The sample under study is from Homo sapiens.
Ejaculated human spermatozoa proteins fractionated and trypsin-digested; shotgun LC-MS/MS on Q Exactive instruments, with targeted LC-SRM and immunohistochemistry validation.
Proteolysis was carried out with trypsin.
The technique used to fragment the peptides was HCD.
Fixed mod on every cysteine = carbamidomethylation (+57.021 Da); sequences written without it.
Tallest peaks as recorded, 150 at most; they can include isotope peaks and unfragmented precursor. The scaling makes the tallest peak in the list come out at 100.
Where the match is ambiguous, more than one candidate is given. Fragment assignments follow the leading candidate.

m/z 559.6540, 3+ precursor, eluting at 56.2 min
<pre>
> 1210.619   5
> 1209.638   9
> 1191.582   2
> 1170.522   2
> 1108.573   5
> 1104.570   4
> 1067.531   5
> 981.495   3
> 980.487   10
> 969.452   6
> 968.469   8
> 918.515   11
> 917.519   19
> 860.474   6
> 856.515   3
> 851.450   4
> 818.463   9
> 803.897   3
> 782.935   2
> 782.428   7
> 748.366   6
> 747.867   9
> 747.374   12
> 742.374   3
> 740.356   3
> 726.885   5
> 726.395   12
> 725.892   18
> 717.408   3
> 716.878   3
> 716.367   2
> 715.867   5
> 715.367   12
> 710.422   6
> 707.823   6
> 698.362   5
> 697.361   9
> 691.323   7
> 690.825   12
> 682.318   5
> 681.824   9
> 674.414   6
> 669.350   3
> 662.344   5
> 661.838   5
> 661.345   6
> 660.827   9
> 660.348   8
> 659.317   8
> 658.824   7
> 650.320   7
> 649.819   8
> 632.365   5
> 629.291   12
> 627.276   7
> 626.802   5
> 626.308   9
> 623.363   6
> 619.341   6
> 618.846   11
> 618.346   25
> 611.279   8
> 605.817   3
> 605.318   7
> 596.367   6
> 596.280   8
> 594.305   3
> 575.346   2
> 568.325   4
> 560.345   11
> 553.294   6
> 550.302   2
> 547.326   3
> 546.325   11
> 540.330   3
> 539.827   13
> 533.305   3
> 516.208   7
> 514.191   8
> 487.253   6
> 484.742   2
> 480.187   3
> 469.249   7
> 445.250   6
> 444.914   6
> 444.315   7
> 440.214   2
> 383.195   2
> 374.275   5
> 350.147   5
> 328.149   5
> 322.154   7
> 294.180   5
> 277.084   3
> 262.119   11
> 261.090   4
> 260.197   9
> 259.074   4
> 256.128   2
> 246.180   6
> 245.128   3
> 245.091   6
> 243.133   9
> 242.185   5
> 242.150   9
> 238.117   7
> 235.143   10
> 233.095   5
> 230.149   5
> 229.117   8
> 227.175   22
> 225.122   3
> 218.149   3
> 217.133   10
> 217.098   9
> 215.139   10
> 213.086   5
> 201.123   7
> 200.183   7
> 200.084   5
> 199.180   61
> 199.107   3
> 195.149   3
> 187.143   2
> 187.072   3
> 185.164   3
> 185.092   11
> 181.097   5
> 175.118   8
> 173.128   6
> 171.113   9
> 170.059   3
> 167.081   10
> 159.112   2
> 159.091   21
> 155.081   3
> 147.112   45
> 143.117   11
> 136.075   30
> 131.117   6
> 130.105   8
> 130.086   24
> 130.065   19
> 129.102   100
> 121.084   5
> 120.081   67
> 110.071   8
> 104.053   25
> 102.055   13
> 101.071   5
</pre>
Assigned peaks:
y1 147.112
y2 260.197
y3^2 187.143
y4 444.315
y7 851.450
y8 980.487
y9 1108.573
y10 1209.638
y10^2 605.318
y11^2 669.350
y12^2 725.892
y13^2 782.428
b2 227.175
b9 1104.570
y1-H2O 129.102
y1-NH3 130.086
y2-H2O 242.185
y11-H2O^2 660.348
y11-NH3^2 660.827
a2 199.180
int. QTKE 487.253
immonium Q 101.071
immonium E 102.055
immonium Y 136.075
y1-H2O 13C 130.105
a2 13C 200.183
y10^2 13C 605.817
y12^2 13C 726.395
y13^2 13C 782.935
y8 13C 981.495
Proposed peptide: LLLQTKEDYEALIK (prob. 99%)
Mods: none
Molecular formula: C77H129N17O24
Monoisotopic mass: 1675.9396 Da
Cleavages seen: 12 of 13
Protein match: Coiled-coil domain-containing protein 63 (CCDC63, Q8NA47)
Residues: 98-111